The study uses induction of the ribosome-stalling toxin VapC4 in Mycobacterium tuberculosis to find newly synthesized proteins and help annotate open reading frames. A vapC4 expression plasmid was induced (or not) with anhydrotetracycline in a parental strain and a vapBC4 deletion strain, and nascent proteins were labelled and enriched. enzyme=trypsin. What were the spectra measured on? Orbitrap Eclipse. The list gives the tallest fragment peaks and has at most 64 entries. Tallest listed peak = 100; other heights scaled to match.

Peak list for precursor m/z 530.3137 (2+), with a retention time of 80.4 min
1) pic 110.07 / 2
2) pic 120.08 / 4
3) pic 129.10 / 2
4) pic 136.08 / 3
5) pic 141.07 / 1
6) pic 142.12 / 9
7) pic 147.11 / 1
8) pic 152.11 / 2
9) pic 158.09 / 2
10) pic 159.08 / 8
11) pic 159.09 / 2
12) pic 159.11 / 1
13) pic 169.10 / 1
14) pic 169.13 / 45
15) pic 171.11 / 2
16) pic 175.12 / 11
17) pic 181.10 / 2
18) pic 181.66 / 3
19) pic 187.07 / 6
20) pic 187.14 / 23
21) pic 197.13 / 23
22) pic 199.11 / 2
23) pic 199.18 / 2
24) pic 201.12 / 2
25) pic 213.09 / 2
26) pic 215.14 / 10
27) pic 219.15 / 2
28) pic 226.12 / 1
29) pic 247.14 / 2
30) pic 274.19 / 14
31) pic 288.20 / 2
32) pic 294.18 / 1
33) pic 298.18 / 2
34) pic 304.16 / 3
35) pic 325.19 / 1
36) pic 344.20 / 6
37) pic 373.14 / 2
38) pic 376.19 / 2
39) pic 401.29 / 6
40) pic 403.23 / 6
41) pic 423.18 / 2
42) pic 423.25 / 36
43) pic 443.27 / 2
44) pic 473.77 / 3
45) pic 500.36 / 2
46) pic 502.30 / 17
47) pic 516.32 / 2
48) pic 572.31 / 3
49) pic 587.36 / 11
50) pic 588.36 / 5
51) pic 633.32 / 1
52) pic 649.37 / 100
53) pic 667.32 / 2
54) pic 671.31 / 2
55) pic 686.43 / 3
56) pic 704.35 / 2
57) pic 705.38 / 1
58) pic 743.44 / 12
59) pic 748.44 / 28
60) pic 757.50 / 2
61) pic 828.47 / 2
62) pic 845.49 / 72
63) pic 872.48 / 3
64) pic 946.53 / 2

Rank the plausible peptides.
- ITPVFVEVR (confidence 0.99)

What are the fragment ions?
- y1, 175.12
- y2, 274.19
- y3, 403.23
- y4, 502.30
- y5, 649.37
- y5(2+), 325.19
- y6, 748.44
- y7, 845.49
- y7(2+), 423.25
- y8(2+), 473.77
- b2, 215.14
- y1-17, 158.09
- y7-17, 828.47
- b2-18, 197.13
- b3-18, 294.18
- a2, 187.14
- int(TP-28), 171.11
- int(TP-18), 181.10
- int(TP), 199.11
- int(VF-28), 219.15
- int(VF), 247.14
- int(TPV), 298.18
- int(PVF), 344.20
- int(FVE), 376.19
- int(PVFV), 443.27
- int(PVFVE), 572.31
- F immonium, 120.08

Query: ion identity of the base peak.
m/z 649.37 is y5: the last 5 residues (FVEVR), charge 1+.

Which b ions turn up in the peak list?
b2.

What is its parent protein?
Ribonuclease J (rnj, P9WGZ9), residues 121 to 129.

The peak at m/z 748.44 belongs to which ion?
The peak at m/z 748.44 is assigned to y6, which represents the last 6 residues (VFVEVR), charge 1+.